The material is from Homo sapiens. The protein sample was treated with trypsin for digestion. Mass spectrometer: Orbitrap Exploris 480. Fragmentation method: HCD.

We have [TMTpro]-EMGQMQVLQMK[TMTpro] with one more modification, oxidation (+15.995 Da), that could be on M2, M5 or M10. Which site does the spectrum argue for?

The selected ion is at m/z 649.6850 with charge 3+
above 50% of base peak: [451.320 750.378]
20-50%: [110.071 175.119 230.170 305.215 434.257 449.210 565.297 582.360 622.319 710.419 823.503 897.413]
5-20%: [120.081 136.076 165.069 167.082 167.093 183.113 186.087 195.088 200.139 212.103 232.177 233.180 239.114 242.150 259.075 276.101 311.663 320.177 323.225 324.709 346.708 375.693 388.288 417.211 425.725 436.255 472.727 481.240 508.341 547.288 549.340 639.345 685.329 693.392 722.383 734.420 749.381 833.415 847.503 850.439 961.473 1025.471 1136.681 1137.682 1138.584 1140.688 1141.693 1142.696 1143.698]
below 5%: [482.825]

b2 at 565.297, b3 at 622.319 and b4 at 750.378 can be explained by M5 but not by M2. y2 at 582.360, y3 at 710.419 and b5 at 897.413 will fit M5 but will not fit M10. The location is M5: [TMTpro]-EMGQM[Oxidation]QVLQMK[TMTpro].

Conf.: 0.99
What each peak is: GQ internal (186.087), LQ internal (242.150), QM[Oxidation] internal (276.101), whole tag (305.215), b1 (434.257), y1 (451.320), b2-H2O (547.288), b2 (565.297), y2 (582.360), b3 (622.319), y3-NH3 (693.392), y3 (710.419), a4 (722.383), b4 (750.378), y4 (823.503), b5-CH4SO (833.415), b5 (897.413), b6-CH4SO (961.473), b6 (1025.471)